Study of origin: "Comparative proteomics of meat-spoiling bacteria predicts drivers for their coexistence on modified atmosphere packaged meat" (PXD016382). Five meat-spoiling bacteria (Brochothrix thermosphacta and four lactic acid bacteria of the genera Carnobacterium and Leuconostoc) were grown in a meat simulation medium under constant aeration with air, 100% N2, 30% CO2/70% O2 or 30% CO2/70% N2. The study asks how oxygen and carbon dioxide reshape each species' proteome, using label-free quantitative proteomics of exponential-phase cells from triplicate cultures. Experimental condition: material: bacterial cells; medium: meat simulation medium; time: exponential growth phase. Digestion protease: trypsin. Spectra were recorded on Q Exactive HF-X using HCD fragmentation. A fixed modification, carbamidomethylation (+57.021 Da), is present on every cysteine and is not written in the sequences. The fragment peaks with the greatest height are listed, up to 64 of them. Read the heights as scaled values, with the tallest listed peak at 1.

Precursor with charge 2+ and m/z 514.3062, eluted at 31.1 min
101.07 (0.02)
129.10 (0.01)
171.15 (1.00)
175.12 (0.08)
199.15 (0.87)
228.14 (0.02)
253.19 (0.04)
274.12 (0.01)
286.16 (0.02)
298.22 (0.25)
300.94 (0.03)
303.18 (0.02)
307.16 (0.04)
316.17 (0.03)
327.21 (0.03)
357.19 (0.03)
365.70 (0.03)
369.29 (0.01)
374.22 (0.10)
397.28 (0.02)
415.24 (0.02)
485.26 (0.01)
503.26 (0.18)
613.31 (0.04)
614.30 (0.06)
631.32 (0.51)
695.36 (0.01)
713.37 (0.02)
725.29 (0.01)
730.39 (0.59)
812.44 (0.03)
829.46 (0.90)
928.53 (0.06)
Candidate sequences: {"VVVVQEAQR": 0.99}
PTMs: none
Mass error: +15.2 ppm
Explained intensity: 97%
Observed mass: 1026.598 Da
Assignments:
101.07 (0.02) (Q immonium)
129.10 (0.01) (?)
171.15 (1.00) (a2)
175.12 (0.08) (y1)
199.15 (0.87) (b2)
228.14 (0.02) (VQ internal)
253.19 (0.04) (?)
274.12 (0.01) (?)
286.16 (0.02) (y2-17)
298.22 (0.25) (b3)
300.94 (0.03) (?)
303.18 (0.02) (y2)
307.16 (0.04) (y5-18^2)
316.17 (0.03) (y5^2)
327.21 (0.03) (VVQ internal)
357.19 (0.03) (?)
365.70 (0.03) (y6^2)
369.29 (0.01) (a4)
374.22 (0.10) (y3)
397.28 (0.02) (b4)
415.24 (0.02) (?)
485.26 (0.01) (y4-18)
503.26 (0.18) (y4)
613.31 (0.04) (y5-18)
614.30 (0.06) (y5-17)
631.32 (0.51) (y5)
695.36 (0.01) (?)
713.37 (0.02) (y6-17)
725.29 (0.01) (?)
730.39 (0.59) (y6)
812.44 (0.03) (y7-17)
829.46 (0.90) (y7)
928.53 (0.06) (y8)